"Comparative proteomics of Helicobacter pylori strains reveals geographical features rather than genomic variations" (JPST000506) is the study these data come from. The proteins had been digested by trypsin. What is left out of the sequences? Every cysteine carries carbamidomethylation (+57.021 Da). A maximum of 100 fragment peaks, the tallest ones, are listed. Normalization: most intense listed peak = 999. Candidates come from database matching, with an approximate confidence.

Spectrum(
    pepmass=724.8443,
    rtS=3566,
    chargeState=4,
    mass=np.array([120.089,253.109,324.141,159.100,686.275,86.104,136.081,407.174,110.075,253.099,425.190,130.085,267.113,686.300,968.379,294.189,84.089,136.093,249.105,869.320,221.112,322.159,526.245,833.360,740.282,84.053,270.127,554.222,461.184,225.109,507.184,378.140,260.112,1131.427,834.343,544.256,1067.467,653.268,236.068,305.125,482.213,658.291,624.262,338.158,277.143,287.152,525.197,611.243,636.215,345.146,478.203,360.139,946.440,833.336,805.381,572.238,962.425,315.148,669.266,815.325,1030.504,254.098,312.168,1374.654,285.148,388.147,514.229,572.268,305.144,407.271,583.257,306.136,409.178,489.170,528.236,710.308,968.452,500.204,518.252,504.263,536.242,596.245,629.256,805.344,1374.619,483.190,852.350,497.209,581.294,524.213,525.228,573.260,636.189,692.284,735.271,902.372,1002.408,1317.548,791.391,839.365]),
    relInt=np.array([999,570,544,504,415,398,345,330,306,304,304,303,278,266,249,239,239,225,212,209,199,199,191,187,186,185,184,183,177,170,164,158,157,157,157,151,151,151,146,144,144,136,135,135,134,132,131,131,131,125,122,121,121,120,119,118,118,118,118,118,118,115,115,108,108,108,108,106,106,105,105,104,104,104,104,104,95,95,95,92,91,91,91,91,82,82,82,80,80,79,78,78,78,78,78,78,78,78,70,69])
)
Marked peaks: {"immonium H": 110.08, "y1-NH3": 130.09, "a2": 225.11, "b2": 253.10, "b2 isotope": 254.10, "y2": 294.19, "b3": 324.14, "internal-SEQ": 345.15, "b4-H2O": 407.17, "y3": 407.27, "b4": 425.19, "internal-EQHE": 524.21, "internal-HEEE": 525.20, "a5": 544.26, "b5-H2O": 554.22, "b5": 572.24, "b6-NH3": 669.27, "b6": 686.30, "b13^2+": 805.38, "b7-H2O": 815.33, "b7": 833.36, "b8": 946.44, "y8": 1030.50, "y11": 1374.65}
Proposed peptide: DHATFNFLQWYVSEQHEEEVLFK
Confidence: 99%
Bond coverage: 12 of 22
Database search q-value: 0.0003
Organism: Helicobacter pylori
Residues the ladder does not order: D1-H2, Q9-V12, E14-Q15, H16-V20, F22-K23